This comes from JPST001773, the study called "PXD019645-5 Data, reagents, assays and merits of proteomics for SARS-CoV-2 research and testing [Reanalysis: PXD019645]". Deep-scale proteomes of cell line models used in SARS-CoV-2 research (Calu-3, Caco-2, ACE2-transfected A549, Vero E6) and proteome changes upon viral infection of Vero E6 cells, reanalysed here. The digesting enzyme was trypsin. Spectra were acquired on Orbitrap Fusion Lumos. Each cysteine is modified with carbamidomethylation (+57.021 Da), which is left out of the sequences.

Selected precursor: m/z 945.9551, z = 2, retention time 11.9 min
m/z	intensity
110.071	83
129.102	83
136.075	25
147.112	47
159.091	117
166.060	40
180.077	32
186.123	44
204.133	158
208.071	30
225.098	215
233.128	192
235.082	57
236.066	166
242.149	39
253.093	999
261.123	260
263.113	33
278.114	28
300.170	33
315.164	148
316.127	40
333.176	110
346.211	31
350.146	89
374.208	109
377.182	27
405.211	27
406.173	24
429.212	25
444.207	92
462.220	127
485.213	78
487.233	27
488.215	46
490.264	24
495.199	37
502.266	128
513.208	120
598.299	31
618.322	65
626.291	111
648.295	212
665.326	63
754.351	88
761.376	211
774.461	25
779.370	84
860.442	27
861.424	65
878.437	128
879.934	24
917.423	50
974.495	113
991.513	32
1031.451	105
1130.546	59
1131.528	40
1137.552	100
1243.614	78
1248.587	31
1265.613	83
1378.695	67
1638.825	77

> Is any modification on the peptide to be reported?
None.

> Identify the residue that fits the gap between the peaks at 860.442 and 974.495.
Observed difference: 114.053. Matching residue: asparagine (N). Residue mass: 114.043.

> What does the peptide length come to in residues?
Number of residues: 15.

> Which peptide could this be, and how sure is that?
DHPYIQYNVLWEEGK - secure, 99%

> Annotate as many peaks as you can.
110.071,Imm-H
129.102,y1-18
136.075,Imm-Y
147.112,y1
159.091,Imm-W
186.123,y2-18
204.133,y2
225.098,a2
233.128,int(PY-28)
235.082,b2-18
242.149,int(IQ)
253.093,b2
261.123,int(PY)
278.114,int(YN)
300.170,int(LW)
315.164,y3-18
316.127,int(WE)
333.176,y3
350.146,b3
374.208,int(PYI)
377.182,int(YNV)
405.211,int(YIQ)
406.173,int(QYN)
429.212,int(LWE)
444.207,y4-18
462.220,y4
485.213,a4
490.264,int(YNVL)
495.199,b4-18
502.266,int(PYIQ)
513.208,b4
598.299,a5
626.291,b5
648.295,y5
665.326,int(PYIQY)
754.351,b6
761.376,y6
779.370,int(PYIQYN)
860.442,y7
879.934,y14-17^2
917.423,b7
974.495,y8
1031.451,b8
1137.552,y9
1243.614,b10
1248.587,y10-17
1265.613,y10
1378.695,y11
1638.825,y13

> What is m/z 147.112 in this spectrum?
That's y1 at m/z 147.112, in other words the last residue (K), charge 1+.

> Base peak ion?
m/z 253.093 = b2; the first 2 residues (DH), charge 1+.